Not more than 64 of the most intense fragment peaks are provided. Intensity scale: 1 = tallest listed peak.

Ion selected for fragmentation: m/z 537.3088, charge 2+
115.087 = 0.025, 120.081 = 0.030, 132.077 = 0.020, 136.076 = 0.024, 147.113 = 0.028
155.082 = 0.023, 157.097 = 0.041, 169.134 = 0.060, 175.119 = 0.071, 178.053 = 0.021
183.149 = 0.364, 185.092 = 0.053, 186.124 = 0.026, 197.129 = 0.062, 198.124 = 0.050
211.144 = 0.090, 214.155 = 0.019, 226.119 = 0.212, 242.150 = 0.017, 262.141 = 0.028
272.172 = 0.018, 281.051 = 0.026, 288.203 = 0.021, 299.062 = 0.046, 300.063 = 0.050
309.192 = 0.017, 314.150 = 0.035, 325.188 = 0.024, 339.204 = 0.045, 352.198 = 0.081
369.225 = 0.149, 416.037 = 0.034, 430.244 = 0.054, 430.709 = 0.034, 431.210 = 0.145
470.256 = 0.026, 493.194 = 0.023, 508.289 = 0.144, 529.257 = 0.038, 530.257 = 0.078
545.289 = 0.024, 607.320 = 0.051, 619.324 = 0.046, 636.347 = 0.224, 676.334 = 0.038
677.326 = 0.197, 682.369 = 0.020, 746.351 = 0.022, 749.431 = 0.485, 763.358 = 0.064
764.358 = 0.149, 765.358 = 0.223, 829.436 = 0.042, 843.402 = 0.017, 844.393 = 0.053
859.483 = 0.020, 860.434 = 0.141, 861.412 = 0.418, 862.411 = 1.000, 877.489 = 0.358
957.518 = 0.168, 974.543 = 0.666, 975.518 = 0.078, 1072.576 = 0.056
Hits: {"VPQLQGYLR": "near certain"}
Mods: none; Molecular formula: C49H80N14O13; Share of listed intensity explained: 35%; Cleavages seen: 7 of 8; Peptide ends: one end was not made by the enzyme; Residues the ladder does not order: G6-Y7
Assigned peaks:
m/z 136.076: immonium Y
m/z 169.134: a2
m/z 175.119: y1
m/z 197.129: b2
m/z 288.203: y2
m/z 325.188: b3
m/z 339.204: int PQL
m/z 508.289: y4
m/z 619.324: y5-NH3
m/z 636.347: y5
m/z 749.431: y6
m/z 877.489: y7
m/z 957.518: y8-NH3
m/z 974.543: y8

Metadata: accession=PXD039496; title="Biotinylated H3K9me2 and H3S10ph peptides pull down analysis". The sample was taken from Mus musculus. Experimental condition: strain: EGFP-SSC cell line; material: spermatogonial stem cell lysate; treatment: H3K9me2 peptide bait; time: 48 h differentiation co-culture; extract: biotin-streptavidin peptide pull-down, on-bead digest. Protease: trypsin. Instrument: Orbitrap Fusion Lumos. Processing: isotope clusters collapsed and converted to charge 1; other peaks left as measured.